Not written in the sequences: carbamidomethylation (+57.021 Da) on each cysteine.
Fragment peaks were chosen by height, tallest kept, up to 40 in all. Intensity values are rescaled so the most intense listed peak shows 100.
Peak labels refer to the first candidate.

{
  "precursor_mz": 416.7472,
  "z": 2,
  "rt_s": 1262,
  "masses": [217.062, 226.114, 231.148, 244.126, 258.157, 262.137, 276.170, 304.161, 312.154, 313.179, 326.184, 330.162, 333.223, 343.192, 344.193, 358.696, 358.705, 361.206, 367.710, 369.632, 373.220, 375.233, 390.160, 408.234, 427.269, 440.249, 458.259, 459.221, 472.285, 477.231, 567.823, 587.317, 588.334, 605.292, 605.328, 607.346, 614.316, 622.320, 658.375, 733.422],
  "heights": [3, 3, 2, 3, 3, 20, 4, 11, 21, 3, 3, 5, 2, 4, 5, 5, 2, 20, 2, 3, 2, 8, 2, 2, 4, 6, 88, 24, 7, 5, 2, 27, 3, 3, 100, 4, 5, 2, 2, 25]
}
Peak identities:
  262.137 y2
  361.206 y3
  458.259 y4
  605.328 y5
  733.422 y6
  375.233 b3
  472.285 b4
  244.126 y2-H2O
  343.192 y3-H2O
  440.249 y4-H2O
  587.317 y5-H2O
  358.705 y6-NH3++
  408.234 precursor-NH3++
  276.170 internal KF
  312.154 internal PVD
  344.193 internal FPV
  373.220 internal KFP
  459.221 internal FPVD
Best match: VKFPVDK (confident)
Mods: none | Molecular formula: C40H65N9O10 | Theoretical neutral mass: 831.4854 Da | Cleavages seen: 5 of 6 | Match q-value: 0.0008 | Precursor neutral mass: 831.480 Da

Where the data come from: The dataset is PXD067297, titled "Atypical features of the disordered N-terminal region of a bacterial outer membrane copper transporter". The sample is from Caulobacter vibrioides NA1000. The sample: strain: NA1000; medium: PYE. Proteins were cut into peptides with trypsin. MS/MS acquired on timsTOF Pro.